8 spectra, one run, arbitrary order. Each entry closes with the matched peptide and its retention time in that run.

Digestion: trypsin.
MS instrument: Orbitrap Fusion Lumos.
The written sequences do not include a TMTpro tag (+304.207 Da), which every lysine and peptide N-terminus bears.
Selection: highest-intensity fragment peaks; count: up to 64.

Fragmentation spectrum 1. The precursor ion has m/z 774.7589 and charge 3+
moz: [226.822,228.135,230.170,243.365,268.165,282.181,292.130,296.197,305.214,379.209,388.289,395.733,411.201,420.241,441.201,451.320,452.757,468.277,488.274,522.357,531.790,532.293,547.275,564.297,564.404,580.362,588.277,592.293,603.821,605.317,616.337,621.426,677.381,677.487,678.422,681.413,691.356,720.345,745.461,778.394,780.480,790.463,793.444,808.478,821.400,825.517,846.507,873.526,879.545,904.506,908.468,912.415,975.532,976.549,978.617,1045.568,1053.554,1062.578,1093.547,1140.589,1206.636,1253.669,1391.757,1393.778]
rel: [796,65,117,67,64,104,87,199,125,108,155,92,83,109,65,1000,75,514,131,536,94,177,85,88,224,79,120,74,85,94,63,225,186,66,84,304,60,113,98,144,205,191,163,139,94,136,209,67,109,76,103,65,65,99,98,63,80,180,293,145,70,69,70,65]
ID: YPLDN[Deamidated]GQLYQGFVAK
How sure: 98%
Explained peaks: 451.320 (y(1)), 522.357 (y(2)), 621.426 (y(3)), 825.517 (y(5)), 468.277 (b(1)), 678.422 (b(3)), 793.444 (b(4)), 908.468 (b(5)), 1093.547 (b(7)), 1206.636 (b(8)), 441.201 (internal PLDN[Deamidated]), 305.214 (whole tag)
Recorded at 82.1 min

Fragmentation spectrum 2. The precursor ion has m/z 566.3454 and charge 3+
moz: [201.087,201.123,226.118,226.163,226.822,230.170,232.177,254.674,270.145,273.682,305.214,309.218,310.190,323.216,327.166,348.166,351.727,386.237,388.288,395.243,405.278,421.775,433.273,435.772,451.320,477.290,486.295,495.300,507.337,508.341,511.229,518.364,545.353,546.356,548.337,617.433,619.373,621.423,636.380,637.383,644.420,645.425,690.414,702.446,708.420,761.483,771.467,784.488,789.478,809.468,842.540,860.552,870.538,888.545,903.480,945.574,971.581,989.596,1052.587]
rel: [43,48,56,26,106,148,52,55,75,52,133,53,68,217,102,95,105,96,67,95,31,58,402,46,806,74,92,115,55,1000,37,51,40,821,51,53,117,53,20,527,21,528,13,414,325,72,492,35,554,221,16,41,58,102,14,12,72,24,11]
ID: QLVGSVTAEGK
How sure: 90%
Explained peaks: 451.320 (y(1)), 226.163 (y(1)++), 508.341 (y(2)), 254.674 (y(2)++), 637.383 (y(3)), 708.420 (y(4)), 809.468 (y(5)), 1052.587 (y(8)), 433.273 (b(1)), 546.356 (b(2)), 645.425 (b(3)), 702.446 (b(4)), 789.478 (b(5)), 888.545 (b(6)), 989.596 (b(7)), 619.373 (y(3)-H2O), 310.190 (y(3)-H2O++), 690.414 (y(4)-H2O), 771.467 (b(5)-H2O), 870.538 (b(6)-H2O), 971.581 (b(7)-H2O), 405.278 (a(1)), 518.364 (a(2)), 617.433 (a(3)), 761.483 (a(5)), 860.552 (a(6)), 201.087 (internal AE), 201.123 (internal VT), 305.214 (whole tag)
Recorded at 57.0 min

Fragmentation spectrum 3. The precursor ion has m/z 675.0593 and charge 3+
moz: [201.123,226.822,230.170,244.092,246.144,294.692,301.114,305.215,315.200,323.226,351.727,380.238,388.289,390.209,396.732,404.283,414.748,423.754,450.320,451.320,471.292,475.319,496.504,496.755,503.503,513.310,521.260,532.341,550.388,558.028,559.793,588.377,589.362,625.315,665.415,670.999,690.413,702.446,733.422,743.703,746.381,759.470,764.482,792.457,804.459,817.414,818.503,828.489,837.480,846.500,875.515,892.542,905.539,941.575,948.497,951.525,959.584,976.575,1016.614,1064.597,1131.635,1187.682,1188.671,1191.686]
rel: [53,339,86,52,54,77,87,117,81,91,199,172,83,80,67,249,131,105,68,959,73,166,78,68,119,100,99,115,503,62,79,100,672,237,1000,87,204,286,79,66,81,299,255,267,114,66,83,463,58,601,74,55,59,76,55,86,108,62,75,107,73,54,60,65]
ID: VANLGSLGDQVN[Deamidated]VK
How sure: 99%
Explained peaks: 451.320 (y(1)), 550.388 (y(2)), 665.415 (y(3)), 764.482 (y(4)), 892.542 (y(5)), 1064.597 (y(7)), 404.283 (b(1)), 475.319 (b(2)), 589.362 (b(3)), 702.446 (b(4)), 759.470 (b(5)), 846.500 (b(6)), 959.584 (b(7)), 1016.614 (b(8)), 1131.635 (b(9)), 875.515 (y(5)-NH3), 828.489 (b(6)-H2O), 941.575 (b(7)-H2O), 818.503 (a(6)), 201.123 (internal SL), 244.092 (internal DQ), 301.114 (internal GDQ), 305.215 (whole tag)
Recorded at 72.5 min

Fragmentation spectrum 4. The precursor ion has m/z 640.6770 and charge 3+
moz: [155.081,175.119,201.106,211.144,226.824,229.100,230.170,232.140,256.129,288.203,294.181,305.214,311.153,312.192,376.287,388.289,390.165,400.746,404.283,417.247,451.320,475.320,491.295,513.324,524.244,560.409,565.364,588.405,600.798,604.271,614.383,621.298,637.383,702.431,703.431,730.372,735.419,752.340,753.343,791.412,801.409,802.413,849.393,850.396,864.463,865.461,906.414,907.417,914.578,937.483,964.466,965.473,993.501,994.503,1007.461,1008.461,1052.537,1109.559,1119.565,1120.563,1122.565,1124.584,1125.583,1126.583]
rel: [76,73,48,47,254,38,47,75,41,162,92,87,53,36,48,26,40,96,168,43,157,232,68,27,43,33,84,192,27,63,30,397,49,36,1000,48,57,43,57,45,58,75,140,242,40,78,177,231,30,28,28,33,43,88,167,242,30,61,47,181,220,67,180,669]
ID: VALDPLTGPMPYQ[Deamidated]GR
How sure: 98%
Explained peaks: 175.119 (y(1)), 232.140 (y(2)), 524.244 (y(4)), 621.298 (y(5)), 311.153 (y(5)++), 752.340 (y(6)), 849.393 (y(7)), 906.414 (y(8)), 1007.461 (y(9)), 404.283 (b(1)), 475.320 (b(2)), 588.405 (b(3)), 703.431 (b(4)), 604.271 (y(5)-NH3), 376.287 (a(1)), 560.409 (a(3)), 155.081 (internal GP), 201.106 (internal PM-CO), 211.144 (internal PL), 229.100 (internal PM), 256.129 (internal TGP), 294.181 (internal PLT-H2O), 312.192 (internal PLT), 390.165 (internal PYQ[Deamidated]), 305.214 (whole tag)
Recorded at 79.5 min

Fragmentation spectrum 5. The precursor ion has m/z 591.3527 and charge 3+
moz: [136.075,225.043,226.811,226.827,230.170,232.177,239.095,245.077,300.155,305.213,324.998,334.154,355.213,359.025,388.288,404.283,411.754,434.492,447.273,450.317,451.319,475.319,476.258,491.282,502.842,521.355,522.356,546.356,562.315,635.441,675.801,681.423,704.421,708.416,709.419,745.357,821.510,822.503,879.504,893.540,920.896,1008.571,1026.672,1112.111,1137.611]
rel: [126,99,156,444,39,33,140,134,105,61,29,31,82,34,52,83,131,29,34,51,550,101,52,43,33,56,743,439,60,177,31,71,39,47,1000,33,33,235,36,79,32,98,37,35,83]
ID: VAAYLADEIAK
How sure: 99%
Explained peaks: 451.319 (y(1)), 522.356 (y(2)), 635.441 (y(3)), 879.504 (y(5)), 404.283 (b(1)), 475.319 (b(2)), 546.356 (b(3)), 709.419 (b(4)), 822.503 (b(5)), 893.540 (b(6)), 1008.571 (b(7)), 1137.611 (b(8)), 681.423 (a(4)), 245.077 (internal DE), 300.155 (internal LAD), 136.075 (immonium Y), 305.213 (whole tag)
Recorded at 83.0 min

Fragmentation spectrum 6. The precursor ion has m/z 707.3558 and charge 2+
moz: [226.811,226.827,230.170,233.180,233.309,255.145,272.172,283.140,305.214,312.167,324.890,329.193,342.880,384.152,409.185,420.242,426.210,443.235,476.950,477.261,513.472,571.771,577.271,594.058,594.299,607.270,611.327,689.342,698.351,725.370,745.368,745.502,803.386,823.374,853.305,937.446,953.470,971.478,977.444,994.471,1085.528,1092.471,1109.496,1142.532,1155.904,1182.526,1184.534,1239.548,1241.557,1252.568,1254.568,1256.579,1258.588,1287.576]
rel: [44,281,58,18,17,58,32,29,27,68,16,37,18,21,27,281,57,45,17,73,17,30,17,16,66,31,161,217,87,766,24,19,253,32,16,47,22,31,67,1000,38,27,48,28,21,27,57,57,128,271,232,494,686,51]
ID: DGPDNPANGPR
How sure: 99%
Explained peaks: 272.172 (y(2)), 329.193 (y(3)), 443.235 (y(4)), 611.327 (y(6)), 725.370 (y(7)), 937.446 (y(9)), 994.471 (y(10)), 420.242 (b(1)), 477.261 (b(2)), 689.342 (b(4)), 803.386 (b(5)), 971.478 (b(7)), 1085.528 (b(8)), 1142.532 (b(9)), 255.145 (y(2)-NH3), 312.167 (y(3)-NH3), 426.210 (y(4)-NH3), 594.299 (y(6)-NH3), 823.374 (y(8)-NH3), 977.444 (y(10)-NH3), 953.470 (b(7)-H2O), 698.351 (prec-H2O++), 283.140 (internal NPA), 384.152 (internal GPDN), 305.214 (whole tag)
Recorded at 29.0 min

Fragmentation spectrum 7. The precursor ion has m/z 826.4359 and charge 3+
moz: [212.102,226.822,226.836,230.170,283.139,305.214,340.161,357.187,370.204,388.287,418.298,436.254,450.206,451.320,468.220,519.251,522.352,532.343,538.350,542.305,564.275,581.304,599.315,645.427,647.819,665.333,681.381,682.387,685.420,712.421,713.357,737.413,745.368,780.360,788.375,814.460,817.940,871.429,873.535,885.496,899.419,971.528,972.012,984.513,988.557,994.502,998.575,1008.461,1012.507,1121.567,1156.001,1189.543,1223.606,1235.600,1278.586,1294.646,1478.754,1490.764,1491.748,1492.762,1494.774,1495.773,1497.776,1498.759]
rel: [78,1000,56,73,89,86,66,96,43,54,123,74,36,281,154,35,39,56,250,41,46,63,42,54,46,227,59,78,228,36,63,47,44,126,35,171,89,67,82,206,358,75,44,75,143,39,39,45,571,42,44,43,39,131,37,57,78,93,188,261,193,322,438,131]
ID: MYNGELPNAGQLAEFSK
How sure: 99%
Explained peaks: 451.320 (y(1)), 538.350 (y(2)), 685.420 (y(3)), 814.460 (y(4)), 885.496 (y(5)), 998.575 (y(6)), 436.254 (b(1)), 599.315 (b(2)), 713.357 (b(3)), 899.419 (b(5)), 1012.507 (b(6)), 1223.606 (b(8)), 1294.646 (b(9)), 581.304 (b(2)-H2O), 994.502 (b(6)-H2O), 871.429 (a(5)), 984.513 (a(6)), 283.139 (internal PNA), 340.161 (internal PNAG), 370.204 (internal AGQL), 468.220 (internal PNAGQ), 305.214 (whole tag)
Recorded at 80.2 min

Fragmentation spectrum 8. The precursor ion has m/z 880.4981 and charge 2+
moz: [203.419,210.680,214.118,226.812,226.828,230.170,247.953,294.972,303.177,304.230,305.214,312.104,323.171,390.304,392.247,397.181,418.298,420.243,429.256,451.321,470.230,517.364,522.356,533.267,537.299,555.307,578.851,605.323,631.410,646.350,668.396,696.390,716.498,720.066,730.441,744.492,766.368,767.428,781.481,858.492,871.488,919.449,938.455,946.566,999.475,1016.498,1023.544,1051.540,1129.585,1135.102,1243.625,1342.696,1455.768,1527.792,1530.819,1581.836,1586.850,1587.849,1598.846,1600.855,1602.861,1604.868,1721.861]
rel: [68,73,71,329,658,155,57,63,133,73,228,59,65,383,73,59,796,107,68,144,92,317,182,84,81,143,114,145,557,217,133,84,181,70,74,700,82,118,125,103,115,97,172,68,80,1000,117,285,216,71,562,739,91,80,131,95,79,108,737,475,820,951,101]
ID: IVNLPGSEITQ[Deamidated]QR
How sure: 95%
Explained peaks: 303.177 (y(2)), 533.267 (y(4)), 646.350 (y(5)), 919.449 (y(8)), 1016.498 (y(9)), 1129.585 (y(10)), 1243.625 (y(11)), 1342.696 (y(12)), 418.298 (b(1)), 517.364 (b(2)), 631.410 (b(3)), 744.492 (b(4)), 999.475 (y(9)-NH3), 390.304 (a(1)), 716.498 (a(4)), 871.488 (prec-H2O++), 214.118 (internal VN), 305.214 (whole tag)
Recorded at 68.6 min